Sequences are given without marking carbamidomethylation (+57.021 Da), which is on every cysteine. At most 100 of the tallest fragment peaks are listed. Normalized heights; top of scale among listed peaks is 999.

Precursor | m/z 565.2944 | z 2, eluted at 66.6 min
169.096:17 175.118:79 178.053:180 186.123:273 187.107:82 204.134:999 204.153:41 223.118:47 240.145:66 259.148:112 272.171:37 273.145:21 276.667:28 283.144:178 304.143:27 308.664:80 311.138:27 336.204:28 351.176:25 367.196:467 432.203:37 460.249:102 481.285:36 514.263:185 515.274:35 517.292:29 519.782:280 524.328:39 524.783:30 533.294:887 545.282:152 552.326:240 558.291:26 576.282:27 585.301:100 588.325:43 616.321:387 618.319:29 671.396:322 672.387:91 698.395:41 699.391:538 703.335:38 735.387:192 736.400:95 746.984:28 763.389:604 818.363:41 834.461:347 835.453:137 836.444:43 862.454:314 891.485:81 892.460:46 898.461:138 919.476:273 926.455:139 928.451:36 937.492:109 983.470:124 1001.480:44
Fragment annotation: y2 +GK = 204.134, y3 +Y = 367.196, y4 +F = 514.263, y5 +A = 585.301, b2 +M[+15.9949]R = 304.143, b3 +Q = 432.203, b4 +I = 545.282, b4++ = 273.145, b5 +A = 616.321, b5++ = 308.664, b6 +F = 763.389, b7 +Y = 926.455, b8 +G = 983.470, y2-H2O = 186.123, y2-NH3 = 187.107, b2-CH4SO = 240.145, b4-CH4SO = 481.285, b5-CH4SO = 552.326, b6-CH4SO = 699.391, b7-CH4SO = 862.454, b8-CH4SO = 919.476, a4 = 517.292, a5 = 588.325, a7 = 898.461, precursor-CH4SO++ = 533.294
Sequence: M[+15.9949]RQIAFYGK [confident, 99%]
Calculated mass: 1128.5750 Da
Mass error: -0.7 ppm
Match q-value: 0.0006
Residues the ladder does not order: M1-R2

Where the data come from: Field populations of the nitrogen-fixing cyanobacterium Trichodesmium were sampled over a diel cycle in the subtropical Atlantic to follow day-night oscillations of the proteome. Colonies were collected in biological triplicate at several time points, and the study asks how photosynthesis and nitrogen fixation can occur together during the day. Sample conditions: organism: Trichodesmium; material: colonies of mixed morphology; setting: open ocean surface, subtropical Atlantic; extract: SDS protein extract, tryptic digest. Peptides were generated by digestion with trypsin. The mass spectrometer was Q Exactive HF.